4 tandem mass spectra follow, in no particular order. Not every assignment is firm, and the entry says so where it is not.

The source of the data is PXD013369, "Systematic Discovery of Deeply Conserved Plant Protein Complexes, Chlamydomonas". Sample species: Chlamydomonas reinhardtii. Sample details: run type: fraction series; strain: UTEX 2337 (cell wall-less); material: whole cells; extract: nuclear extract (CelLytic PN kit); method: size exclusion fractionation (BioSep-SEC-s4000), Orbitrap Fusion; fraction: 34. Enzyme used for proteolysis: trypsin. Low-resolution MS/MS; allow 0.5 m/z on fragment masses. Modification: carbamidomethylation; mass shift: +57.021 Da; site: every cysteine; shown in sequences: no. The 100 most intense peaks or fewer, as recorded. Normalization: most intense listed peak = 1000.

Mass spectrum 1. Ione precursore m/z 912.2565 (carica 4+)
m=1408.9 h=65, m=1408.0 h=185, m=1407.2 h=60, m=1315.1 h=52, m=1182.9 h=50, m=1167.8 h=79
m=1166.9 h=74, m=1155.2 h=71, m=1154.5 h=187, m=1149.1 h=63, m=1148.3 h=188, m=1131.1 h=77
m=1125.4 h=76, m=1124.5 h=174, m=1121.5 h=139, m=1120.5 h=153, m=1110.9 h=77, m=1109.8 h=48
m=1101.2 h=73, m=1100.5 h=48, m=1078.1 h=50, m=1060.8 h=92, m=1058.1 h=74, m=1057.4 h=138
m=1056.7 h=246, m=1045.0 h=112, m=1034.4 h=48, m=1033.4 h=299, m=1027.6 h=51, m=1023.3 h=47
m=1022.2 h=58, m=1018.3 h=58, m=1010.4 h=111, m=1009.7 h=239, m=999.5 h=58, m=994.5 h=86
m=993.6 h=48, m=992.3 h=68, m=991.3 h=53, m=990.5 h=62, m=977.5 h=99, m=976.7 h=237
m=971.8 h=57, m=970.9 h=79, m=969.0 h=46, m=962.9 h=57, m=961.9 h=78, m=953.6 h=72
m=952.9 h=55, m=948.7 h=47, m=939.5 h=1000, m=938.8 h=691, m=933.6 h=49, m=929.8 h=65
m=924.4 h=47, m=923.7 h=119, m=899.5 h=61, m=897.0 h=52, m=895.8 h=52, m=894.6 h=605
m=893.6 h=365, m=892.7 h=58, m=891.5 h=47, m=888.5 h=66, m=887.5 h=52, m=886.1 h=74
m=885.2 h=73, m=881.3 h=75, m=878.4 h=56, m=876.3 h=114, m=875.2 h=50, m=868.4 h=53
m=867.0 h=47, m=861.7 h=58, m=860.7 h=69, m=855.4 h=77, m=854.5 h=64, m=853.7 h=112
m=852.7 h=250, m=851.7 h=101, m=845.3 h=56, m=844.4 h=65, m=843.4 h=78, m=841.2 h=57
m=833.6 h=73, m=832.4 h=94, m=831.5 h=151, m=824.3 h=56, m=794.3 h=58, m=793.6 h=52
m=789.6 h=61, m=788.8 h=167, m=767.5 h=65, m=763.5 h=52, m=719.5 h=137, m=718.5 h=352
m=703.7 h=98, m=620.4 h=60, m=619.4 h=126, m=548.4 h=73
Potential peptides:
#1 LAAGTVSASVLRSVLVSESLGLKPYENAIVAAMAAGK as its M+2 isotope (probable, 95%)
Modified residues: none
Matched intensity: 23%
Neutral mass: 3644.997 Da (M+2 peak)
Stretches of unproven order: L1-V6, S7-V16, S17-L20, G21-K23, P24-A28, A32-K37
Identified fragments: 938.8 b28^3, 718.5 y8, 852.7 y17^2, 976.7 b29^3, 1120.5 b23^2, 831.5 y9, 719.5 y8+i, 619.4 y7, 1045.0 y31^3, 703.7 y14^2, 832.4 y9+i, 1060.8 y21^2, 548.4 y6, 620.4 y7+i

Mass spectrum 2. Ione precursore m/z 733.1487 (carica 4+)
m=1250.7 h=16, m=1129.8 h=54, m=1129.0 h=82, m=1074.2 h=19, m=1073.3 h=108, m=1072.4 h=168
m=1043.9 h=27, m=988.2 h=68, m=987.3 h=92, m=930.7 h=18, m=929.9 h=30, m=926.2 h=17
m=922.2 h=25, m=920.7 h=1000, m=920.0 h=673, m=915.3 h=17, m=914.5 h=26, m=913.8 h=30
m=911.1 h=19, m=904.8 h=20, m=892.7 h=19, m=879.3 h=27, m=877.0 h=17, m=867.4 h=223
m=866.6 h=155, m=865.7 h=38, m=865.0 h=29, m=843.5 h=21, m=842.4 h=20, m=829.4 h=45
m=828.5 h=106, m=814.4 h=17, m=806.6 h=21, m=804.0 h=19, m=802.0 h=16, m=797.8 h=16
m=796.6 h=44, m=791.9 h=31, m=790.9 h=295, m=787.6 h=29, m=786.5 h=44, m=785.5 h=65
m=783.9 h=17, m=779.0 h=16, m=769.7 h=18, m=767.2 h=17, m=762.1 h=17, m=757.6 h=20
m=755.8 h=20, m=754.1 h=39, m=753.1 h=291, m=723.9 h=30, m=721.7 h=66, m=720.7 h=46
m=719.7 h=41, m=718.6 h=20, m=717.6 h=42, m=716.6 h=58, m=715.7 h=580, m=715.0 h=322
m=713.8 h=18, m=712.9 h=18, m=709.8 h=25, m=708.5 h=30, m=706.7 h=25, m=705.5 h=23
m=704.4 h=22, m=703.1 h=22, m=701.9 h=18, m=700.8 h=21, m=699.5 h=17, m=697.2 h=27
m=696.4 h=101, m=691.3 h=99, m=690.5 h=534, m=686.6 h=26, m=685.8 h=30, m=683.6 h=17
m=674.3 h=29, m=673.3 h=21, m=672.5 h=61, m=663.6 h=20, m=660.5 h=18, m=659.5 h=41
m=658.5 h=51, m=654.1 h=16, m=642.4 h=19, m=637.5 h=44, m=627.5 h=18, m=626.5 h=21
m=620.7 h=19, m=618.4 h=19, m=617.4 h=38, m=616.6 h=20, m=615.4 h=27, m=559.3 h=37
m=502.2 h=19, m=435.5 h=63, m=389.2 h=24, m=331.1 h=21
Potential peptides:
#1 AVCDLLLGLDEGAYLLVKDPNKELLR as its M+2 isotope (favoured, 80%)
#2 AVCDLLLGLDEGAYLLVKDPN[Deamidated]KELLR as its M+1 isotope (outside chance, 20%)
Neutral mass: 2928.566 Da (M+2 peak)
Identified fragments (top candidate): 920.7 y16-18^2, 920.0 y24^3, 715.0 y19^3, 790.9 y21^3, 753.1 y20^3, 1072.4 y19^2, 866.6 y23^3, 828.5 y22^3, 696.4 y18^3, 987.3 y17^2, 1129.0 y20^2, 785.5 b7, 672.5 b6, 658.5 y5, 559.3 b5, 673.3 b6+i, 331.1 b3, 842.4 b8

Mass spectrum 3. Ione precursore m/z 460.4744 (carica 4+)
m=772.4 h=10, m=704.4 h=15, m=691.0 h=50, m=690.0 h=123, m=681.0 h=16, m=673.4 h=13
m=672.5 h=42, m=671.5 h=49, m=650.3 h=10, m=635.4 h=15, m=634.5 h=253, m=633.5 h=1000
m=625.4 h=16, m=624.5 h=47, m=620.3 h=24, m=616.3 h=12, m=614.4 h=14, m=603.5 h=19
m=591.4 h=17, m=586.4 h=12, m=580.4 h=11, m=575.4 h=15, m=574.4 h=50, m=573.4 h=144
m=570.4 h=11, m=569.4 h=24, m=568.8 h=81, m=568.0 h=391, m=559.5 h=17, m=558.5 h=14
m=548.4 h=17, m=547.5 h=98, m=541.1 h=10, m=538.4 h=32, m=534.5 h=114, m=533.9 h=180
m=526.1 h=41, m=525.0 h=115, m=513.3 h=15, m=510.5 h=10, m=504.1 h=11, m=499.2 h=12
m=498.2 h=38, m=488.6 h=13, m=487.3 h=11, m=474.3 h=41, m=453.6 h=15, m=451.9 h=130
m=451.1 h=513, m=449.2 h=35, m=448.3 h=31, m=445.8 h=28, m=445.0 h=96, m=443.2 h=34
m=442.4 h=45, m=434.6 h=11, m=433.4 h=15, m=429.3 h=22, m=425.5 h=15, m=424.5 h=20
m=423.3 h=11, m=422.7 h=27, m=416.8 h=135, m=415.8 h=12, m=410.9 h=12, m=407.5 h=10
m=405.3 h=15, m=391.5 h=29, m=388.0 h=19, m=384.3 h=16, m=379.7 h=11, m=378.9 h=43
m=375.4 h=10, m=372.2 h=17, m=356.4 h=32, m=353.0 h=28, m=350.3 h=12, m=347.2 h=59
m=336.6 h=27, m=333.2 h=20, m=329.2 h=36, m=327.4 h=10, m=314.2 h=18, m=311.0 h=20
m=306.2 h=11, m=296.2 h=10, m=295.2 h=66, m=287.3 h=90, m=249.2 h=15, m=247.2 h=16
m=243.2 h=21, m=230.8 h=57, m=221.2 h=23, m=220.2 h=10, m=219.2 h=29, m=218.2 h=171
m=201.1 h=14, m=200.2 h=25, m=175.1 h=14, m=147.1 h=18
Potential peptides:
#1 KEPNFKCDDMIIEAK as its M+1 isotope (secure, 99%)
Modified residues: only the fixed ones
Matched intensity: 41%
Neutral mass: 1837.868 Da (M+1 peak)
Stretches of unproven order: K1-K6, C7-D9, A14-K15
Identified fragments: 633.5 b10^2, 568.0 b9^2, 218.2 y2, 573.4 y5, 690.0 b11^2, 547.5 y9^2, 287.3 y5^2, 347.2 y3, 574.4 y5+i, 442.4 y4-18, 329.2 y3-18, 200.2 y2-18

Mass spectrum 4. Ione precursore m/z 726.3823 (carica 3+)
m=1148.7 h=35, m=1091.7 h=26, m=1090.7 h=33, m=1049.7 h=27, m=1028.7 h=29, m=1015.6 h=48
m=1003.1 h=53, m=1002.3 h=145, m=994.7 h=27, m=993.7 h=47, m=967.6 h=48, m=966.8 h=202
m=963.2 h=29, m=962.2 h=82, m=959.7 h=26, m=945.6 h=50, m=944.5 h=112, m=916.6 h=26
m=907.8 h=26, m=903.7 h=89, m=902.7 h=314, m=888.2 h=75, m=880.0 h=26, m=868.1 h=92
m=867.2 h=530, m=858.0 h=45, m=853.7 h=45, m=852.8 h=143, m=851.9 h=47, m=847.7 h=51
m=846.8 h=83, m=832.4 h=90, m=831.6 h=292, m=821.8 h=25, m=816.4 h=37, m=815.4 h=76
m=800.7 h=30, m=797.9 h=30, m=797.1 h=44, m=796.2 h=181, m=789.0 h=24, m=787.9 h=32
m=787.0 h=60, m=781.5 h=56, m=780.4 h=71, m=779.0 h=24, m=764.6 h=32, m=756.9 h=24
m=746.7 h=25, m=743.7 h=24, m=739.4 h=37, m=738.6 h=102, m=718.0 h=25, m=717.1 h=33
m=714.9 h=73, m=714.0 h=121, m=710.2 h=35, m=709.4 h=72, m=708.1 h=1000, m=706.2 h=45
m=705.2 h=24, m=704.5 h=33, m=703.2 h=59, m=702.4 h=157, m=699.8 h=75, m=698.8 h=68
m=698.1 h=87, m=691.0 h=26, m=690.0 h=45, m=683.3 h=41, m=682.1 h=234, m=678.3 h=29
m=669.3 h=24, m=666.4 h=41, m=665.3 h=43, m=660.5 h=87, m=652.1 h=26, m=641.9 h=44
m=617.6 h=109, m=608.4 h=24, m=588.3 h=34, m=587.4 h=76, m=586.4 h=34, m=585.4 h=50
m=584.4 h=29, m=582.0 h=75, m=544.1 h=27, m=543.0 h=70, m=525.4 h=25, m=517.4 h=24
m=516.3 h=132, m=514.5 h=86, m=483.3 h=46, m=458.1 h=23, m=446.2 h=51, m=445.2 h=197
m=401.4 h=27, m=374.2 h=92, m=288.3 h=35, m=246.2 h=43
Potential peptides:
#1 RGAPPWVGDLLAELDAAAQAR (secure, 99%)
Modified residues: none
Matched intensity: 43%
Neutral mass: 2176.125 Da
Stretches of unproven order: R1-W6, V7-L10, A20-R21
Identified fragments: 867.2 b17^2, 902.7 b18^2, 831.6 b16^2, 682.1 b13^2, 966.8 b19^2, 445.2 y4, 796.2 b15^2, 702.4 y7, 1002.3 b20^2 or y20-18^2, 516.3 y5, 944.5 y9, 617.6 b12^2, 738.6 b14^2, 374.2 y3, 815.4 y8, 587.4 y6, 703.2 y7+i, 446.2 y4+i, 945.6 y9+i, 1015.6 y10, 665.3 b6, 246.2 y2, 816.4 y8+i, 588.3 y6+i, 1049.7 b10, 517.4 y5+i